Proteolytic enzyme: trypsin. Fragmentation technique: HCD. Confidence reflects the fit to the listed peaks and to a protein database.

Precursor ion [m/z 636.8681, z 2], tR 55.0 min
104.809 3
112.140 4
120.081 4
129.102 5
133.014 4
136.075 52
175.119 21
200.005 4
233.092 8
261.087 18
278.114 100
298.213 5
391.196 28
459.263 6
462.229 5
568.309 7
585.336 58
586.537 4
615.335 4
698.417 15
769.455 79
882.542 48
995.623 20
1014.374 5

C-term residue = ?
The residue is arginine (R).

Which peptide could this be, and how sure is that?
YNLIAIPVVDR
Probability correct: 99%

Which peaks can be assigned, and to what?
| m/z | ion |
|---|---|
| 136.075 | Imm-Y |
| 175.119 | y1 |
| 261.087 | b2-NH3 |
| 278.114 | b2 |
| 298.213 | int(LIA) |
| 391.196 | b3 |
| 568.309 | y5-NH3 |
| 585.336 | y5 |
| 698.417 | y6 |
| 769.455 | y7 |
| 882.542 | y8 |
| 995.623 | y9 |